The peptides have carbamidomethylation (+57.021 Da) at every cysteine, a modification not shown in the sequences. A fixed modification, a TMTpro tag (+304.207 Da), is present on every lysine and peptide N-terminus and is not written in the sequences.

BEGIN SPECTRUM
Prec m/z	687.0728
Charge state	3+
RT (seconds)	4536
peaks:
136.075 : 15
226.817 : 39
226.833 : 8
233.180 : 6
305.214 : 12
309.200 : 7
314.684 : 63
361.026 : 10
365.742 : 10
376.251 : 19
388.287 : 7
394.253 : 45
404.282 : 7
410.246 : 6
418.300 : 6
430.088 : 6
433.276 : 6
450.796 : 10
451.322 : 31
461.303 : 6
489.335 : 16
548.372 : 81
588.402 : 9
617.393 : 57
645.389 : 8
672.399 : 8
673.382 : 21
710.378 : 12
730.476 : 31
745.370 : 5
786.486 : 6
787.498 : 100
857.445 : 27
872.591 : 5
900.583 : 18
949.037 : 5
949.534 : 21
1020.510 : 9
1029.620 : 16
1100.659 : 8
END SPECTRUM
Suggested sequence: ALQLGIEASNIN(-17.03)PK
Assignment confidence: 0.50
Other possibilities: ALQLGIEASN(-17.03)INPK, 0.25
Too few site-determining ions to place the modification firmly.
Peak identities for the leading candidate: 787.50 is b(5); 548.37 is y(2); 314.68 is y(3)-17^2; 617.39 is b(3); 730.48 is b(4); 451.32 is y(1); 376.25 is b(1); 900.58 is b(6); 489.34 is b(2); 1029.62 is b(7); 305.21 is intact tag; 645.39 is y(3); 1100.66 is b(8); 872.59 is a(6)

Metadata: Digestion was done with trypsin. The instrument was Orbitrap Fusion Lumos.